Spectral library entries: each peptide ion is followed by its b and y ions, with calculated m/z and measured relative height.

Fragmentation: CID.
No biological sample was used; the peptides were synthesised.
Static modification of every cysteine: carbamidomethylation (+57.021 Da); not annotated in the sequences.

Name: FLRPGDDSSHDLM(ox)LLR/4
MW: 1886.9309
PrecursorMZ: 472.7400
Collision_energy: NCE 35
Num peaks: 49
175.119 4 y1
201.147 2 y3(2+)
209.134 3 b3(2+)
261.160 16 b2
286.171 2 b5(2+)
288.203 7 y2
305.169 1 y7(3+)
331.207 3 y5(2+)
334.180 2 y8(3+)
343.685 9 b6(2+)
363.190 3 y9(3+)
371.509 6 b10(3+)
388.720 3 y6(2+)
401.198 32 b7(2+)
401.287 32 y3
401.533 32 y10(3+)
409.851 26 b11(3+)
417.261 10 b3
447.546 13 b12(3+)
457.250 60 y7(2+)
458.882 6 y12(3+)
488.230 1 b9(2+)
496.558 8 b13(3+)
500.766 6 y8(2+)
514.314 2 b4
534.252 1 b14(3+)
548.323 16 y4
556.760 4 b10(2+)
571.335 5 b5
580.961 100 y15(3+)
601.795 30 y10(2+)
614.273 18 b11(2+)
659.309 9 y11(2+)
661.407 8 y5
670.815 20 b12(2+)
686.362 5 b6
687.820 6 y12(2+)
736.346 10 y13(2+)
744.333 8 b13(2+)
776.433 7 y6
800.875 1 b14(2+)
801.389 4 b7
814.396 1 y14(2+)
857.417 1 b15(2+)
888.421 1 b8
913.492 1 y7
975.453 1 b9
1087.556 1 y9
1112.512 1 b10

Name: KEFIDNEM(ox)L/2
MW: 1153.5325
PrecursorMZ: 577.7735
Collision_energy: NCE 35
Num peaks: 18
258.145 7 b2
279.137 18 y2
317.166 1 b5(2+)
374.187 1 b6(2+)
405.213 17 b3
408.180 9 y3
438.709 4 b7(2+)
512.226 100 b8(2+)
518.297 75 b4
522.223 12 y4
633.324 23 b5
637.250 42 y5
747.367 12 b6
750.334 14 y6
876.410 28 b7
897.402 9 y7
1023.445 24 b8
1026.445 1 y8

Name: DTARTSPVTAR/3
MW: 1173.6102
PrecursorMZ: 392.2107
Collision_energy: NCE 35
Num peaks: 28
174.106 2 y3(2+)
175.119 2 y1
217.082 10 b2
222.614 1 b4(2+)
223.640 1 y4(2+)
246.156 5 y2
272.166 100 y5(2+)
288.119 1 b3
315.682 5 y6(2+)
316.654 42 b6(2+)
347.204 54 y3
365.180 17 b7(2+)
366.206 9 y7(2+)
414.714 21 b8(2+)
444.220 9 b4
444.257 9 y8(2+)
446.272 12 y4
465.238 6 b9(2+)
479.775 62 y9(2+)
500.757 1 b10(2+)
530.299 1 y10(2+)
543.325 40 y5
545.268 4 b5
630.357 1 y6
632.300 29 b6
729.353 1 b7
731.405 1 y7
828.421 1 b8

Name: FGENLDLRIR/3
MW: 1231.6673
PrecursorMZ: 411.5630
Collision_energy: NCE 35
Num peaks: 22
144.605 1 y2(2+)
175.119 1 y1
205.097 7 b2
222.656 1 y3(2+)
279.198 100 y4(2+)
288.203 1 y2
334.140 2 b3
336.711 3 y5(2+)
393.253 4 y6(2+)
444.304 1 y3
448.183 1 b4
450.275 12 y7(2+)
473.243 1 b8(2+)
514.796 31 y8(2+)
543.307 60 y9(2+)
557.388 1 y4
561.267 1 b5
672.415 1 y5
676.294 16 b6
785.499 1 y6
789.378 1 b7
945.479 1 b8

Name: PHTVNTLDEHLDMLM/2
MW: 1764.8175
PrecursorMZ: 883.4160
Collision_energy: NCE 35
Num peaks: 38
263.142 1 y2
336.167 1 b3
382.208 1 b7(2+)
394.183 1 y3
435.235 2 b4
502.215 1 y8(2+)
504.243 1 b9(2+)
509.210 1 y4
549.278 2 b5
558.757 1 y9(2+)
572.773 5 b10(2+)
609.281 1 y10(2+)
622.294 3 y5
629.315 8 b11(2+)
650.326 2 b6
666.302 1 y11(2+)
686.828 48 b12(2+)
715.836 2 y12(2+)
752.348 88 b13(2+)
759.353 11 y6
763.410 7 b7
766.360 2 y13(2+)
808.891 100 b14(2+)
834.890 7 y14(2+)
888.395 2 y7
1003.422 10 y8
1007.479 8 b9
1116.506 5 y9
1144.538 7 b10
1217.554 4 y10
1257.622 8 b11
1331.597 10 y11
1372.649 5 b12
1430.665 5 y12
1503.690 2 b13
1531.713 15 y13
1616.774 1 b14
1668.772 1 y14

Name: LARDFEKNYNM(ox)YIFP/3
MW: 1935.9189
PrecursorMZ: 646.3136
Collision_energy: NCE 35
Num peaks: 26
185.128 1 b2
263.139 6 y2
302.166 1 b5(2+)
341.230 1 b3
376.223 1 y3
430.735 1 b7(2+)
456.257 1 b4
539.286 1 y4
569.288 1 b9(2+)
603.287 1 y9(2+)
603.325 1 b5
626.309 1 b10(2+)
686.322 1 y5
699.827 1 b11(2+)
732.367 1 b6
741.342 1 y11(2+)
781.359 3 b12(2+)
837.901 55 b13(2+)
860.462 1 b7
876.906 1 y13(2+)
911.435 100 b14(2+)
912.425 20 y14(2+)
963.428 1 y7
974.505 1 b8
1334.609 1 y10
1481.677 1 y11

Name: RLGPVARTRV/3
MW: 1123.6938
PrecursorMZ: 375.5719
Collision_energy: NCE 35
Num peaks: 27
118.086 7 y1
164.111 1 b3(2+)
188.121 1 y3(2+)
212.637 4 b4(2+)
262.171 1 b5(2+)
266.172 5 y4(2+)
270.192 1 b2
274.187 1 y2
301.690 2 y5(2+)
327.214 79 b3
375.235 1 y3
375.740 1 b7(2+)
399.751 2 y7(2+)
424.267 2 b4
426.264 2 b8(2+)
428.262 13 y8(2+)
484.804 21 y9(2+)
504.315 100 b9(2+)
523.335 8 b5
531.336 1 y4
594.372 1 b6
602.373 1 y5
701.442 1 y6
750.473 1 b7
798.494 1 y7
851.521 1 b8
855.516 1 y8

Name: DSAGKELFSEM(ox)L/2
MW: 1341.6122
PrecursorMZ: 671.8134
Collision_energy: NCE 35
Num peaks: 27
203.066 1 b2
274.103 1 b3
279.137 24 y2
331.125 3 b4
351.177 1 b7(2+)
408.180 6 y3
459.220 7 b5
468.227 1 b9(2+)
495.212 52 y4
506.755 1 y8(2+)
532.748 5 b10(2+)
535.265 1 y9(2+)
570.784 15 y10(2+)
588.262 13 b6
606.266 36 b11(2+)
614.300 5 y11(2+)
642.280 53 y5
701.346 53 b7
755.364 8 y6
848.415 100 b8
884.407 7 y7
935.447 17 b9
1012.502 4 y8
1064.490 27 b10
1069.523 10 y9
1140.561 2 y10
1211.525 2 b11

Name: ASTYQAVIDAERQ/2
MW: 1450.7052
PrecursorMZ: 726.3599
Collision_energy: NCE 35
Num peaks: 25
260.124 1 b3
303.178 15 y2
423.187 5 b4
432.220 17 y3
503.257 41 y4
515.270 5 y9(2+)
551.246 14 b5
596.801 15 y10(2+)
618.284 74 y5
622.283 19 b6
647.325 8 y11(2+)
653.325 100 b12(2+)
690.841 3 y12(2+)
721.352 1 b7
731.368 25 y6
830.437 40 y7
834.436 31 b8
901.474 47 y8
949.463 13 b9
1020.500 9 b10
1029.532 25 y9
1149.542 15 b11
1192.596 4 y10
1293.643 1 y11
1305.643 12 b12

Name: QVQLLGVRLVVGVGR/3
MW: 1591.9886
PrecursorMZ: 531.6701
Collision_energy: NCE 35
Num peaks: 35
166.108 1 y3(2+)
175.119 2 y1
228.134 3 b2
232.140 2 y2
244.153 5 y5(2+)
293.687 1 y6(2+)
331.209 3 y3
350.229 1 y7(2+)
356.193 1 b3
388.230 19 y4
428.280 12 y8(2+)
447.780 3 b8(2+)
469.277 3 b4
477.814 11 y9(2+)
487.299 36 y5
504.322 8 b9(2+)
506.325 100 y10(2+)
553.856 5 b10(2+)
562.867 39 y11(2+)
582.361 2 b5
586.367 7 y6
603.390 7 b11(2+)
619.409 14 y12(2+)
631.901 1 b12(2+)
639.382 2 b6
681.435 1 b13(2+)
683.438 55 y13(2+)
699.451 6 y7
709.946 2 b14(2+)
732.972 4 y14(2+)
738.451 1 b7
855.552 1 y8
894.552 1 b8
1007.636 1 b9
1106.704 1 b10

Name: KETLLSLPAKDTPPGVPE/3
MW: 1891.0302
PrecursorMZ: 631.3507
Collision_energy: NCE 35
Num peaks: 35
245.113 14 y2
258.145 1 b2
293.184 1 b5(2+)
336.700 1 b6(2+)
344.182 1 y3
359.193 1 b3
401.203 1 y4
470.243 1 y9(2+)
472.277 1 b4
477.287 1 b9(2+)
498.256 1 y5
541.334 1 b10(2+)
554.288 2 y11(2+)
585.361 1 b5
595.309 2 y6
649.372 3 b12(2+)
654.346 1 y13(2+)
672.393 1 b6
696.356 1 y7
697.898 1 b13(2+)
746.424 1 b14(2+)
767.430 1 y15(2+)
774.935 1 b15(2+)
785.477 2 b7
811.383 1 y8
817.954 3 y16(2+)
824.469 100 b16(2+)
872.996 4 b17(2+)
939.478 1 y9
953.567 1 b9
1010.515 1 y10
1081.662 1 b10
1107.568 1 y11
1196.688 1 b11
1297.736 1 b12

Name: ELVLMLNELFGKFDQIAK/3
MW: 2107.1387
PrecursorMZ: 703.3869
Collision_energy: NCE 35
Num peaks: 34
218.150 1 y2
230.150 1 y4(2+)
243.134 8 b2
331.234 2 y3
342.202 2 b3
361.198 1 y6(2+)
425.245 5 y7(2+)
453.756 4 y8(2+)
455.286 4 b4
459.293 7 y4
527.290 12 y9(2+)
574.320 4 y5
583.832 5 y10(2+)
586.327 5 b5
648.353 5 y11(2+)
694.386 24 b12(2+)
721.388 4 y6
761.917 100 y13(2+)
767.921 1 b13(2+)
813.454 1 b7
825.434 1 b14(2+)
827.437 70 y14(2+)
849.483 2 y7
883.979 58 y15(2+)
906.504 3 y8
933.513 51 y16(2+)
942.496 3 b8
946.005 2 b16(2+)
1053.573 3 y9
1055.581 3 b9
1166.657 1 y10
1202.649 1 b10
1259.670 1 b11
1295.699 1 y11